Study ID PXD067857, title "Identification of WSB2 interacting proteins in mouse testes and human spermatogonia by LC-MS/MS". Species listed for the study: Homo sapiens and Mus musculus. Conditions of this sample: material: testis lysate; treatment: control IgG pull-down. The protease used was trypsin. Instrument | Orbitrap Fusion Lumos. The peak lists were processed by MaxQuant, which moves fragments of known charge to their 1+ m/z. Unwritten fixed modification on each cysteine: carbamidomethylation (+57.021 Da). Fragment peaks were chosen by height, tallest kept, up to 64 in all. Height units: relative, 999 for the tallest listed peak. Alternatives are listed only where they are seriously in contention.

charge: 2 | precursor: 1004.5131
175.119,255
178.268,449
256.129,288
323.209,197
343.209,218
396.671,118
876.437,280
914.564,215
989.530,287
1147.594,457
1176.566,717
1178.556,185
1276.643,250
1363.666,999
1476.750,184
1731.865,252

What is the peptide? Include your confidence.
IYPGTISEGTIYCPIPAR (99%)

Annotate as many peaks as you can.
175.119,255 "y1"
178.268,449 "unassigned"
256.129,288 "int. PGT"
323.209,197 "unassigned"
343.209,218 "y3"
396.671,118 "unassigned"
876.437,280 "y7"
914.564,215 "unassigned"
989.530,287 "y8"
1147.594,457 "y10"
1176.566,717 "unassigned"
1178.556,185 "unassigned"
1276.643,250 "y11"
1363.666,999 "y12"
1476.750,184 "y13"
1731.865,252 "y16"

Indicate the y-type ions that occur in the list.
y1, y3, y7, y8, y10, y11, y12, y13 and y16.

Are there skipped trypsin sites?
No missed sites.

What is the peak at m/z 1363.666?
That's y12 at m/z 1363.666, in other words the last 12 residues (SEGTIYCPIPAR), charge 1+.